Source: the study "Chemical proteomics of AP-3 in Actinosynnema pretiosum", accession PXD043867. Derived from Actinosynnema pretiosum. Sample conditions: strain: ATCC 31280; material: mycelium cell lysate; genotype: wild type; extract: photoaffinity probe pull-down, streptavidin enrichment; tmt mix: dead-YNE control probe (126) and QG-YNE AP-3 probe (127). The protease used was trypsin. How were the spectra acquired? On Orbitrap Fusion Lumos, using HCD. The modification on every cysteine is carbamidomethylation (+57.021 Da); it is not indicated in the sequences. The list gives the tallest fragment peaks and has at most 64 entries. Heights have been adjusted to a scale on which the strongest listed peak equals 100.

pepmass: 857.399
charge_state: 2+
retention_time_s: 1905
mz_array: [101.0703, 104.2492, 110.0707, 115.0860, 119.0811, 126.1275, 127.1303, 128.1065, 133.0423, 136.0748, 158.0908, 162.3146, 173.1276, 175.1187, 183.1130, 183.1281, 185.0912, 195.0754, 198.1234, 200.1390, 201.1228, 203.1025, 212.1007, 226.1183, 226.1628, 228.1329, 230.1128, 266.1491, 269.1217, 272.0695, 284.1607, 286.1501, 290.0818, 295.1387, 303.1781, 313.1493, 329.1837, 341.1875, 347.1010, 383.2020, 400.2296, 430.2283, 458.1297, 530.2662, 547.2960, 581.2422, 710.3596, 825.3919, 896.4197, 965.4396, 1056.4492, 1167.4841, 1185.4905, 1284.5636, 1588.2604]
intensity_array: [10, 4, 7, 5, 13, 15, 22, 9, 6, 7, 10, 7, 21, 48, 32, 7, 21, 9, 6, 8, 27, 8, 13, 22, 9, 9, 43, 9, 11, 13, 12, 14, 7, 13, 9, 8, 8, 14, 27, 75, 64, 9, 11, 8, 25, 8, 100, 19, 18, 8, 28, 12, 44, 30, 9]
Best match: VTTQVECADYFPQR, probability 0.99
Modifications: only the fixed ones | Calculated monoisotopic mass: 1712.7828 Da | Cleavages seen: 11 of 13 | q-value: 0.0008 | From protein: Mycothiol S-conjugate amidase (mca, A0AA45R759) | Protein's organism: Actinosynnema pretiosum | Neutral mass: 1712.783 Da
Fragment ions: 101.0703 is Q immonium, 133.0423 is C(cam) immonium, 136.0748 is Y immonium, 158.0908 is y1-17, 173.1276 is a2, 175.1187 is y1, 183.1130 is b2-18, 185.0912 is internal TT-18, 198.1234 is internal PQ-28, 200.1390 is internal QV-28, 201.1228 is b2, 203.1025 is internal TT, 212.1007 is internal TQ-18, 226.1183 is internal PQ, 228.1329 is internal QV, 230.1128 is internal TQ, 272.0695 is internal EC-18, 284.1607 is b3-18, 286.1501 is y2-17, 290.0818 is internal EC, 303.1781 is y2, 329.1837 is internal TQV, 347.1010 is internal CAD, 383.2020 is y3-17, 400.2296 is y3, 430.2283 is b4, 530.2662 is y4-17, 547.2960 is y4, 710.3596 is y5, 825.3919 is y6, 896.4197 is y7, 1056.4492 is y8, 1167.4841 is b10, 1185.4905 is y9, 1284.5636 is y10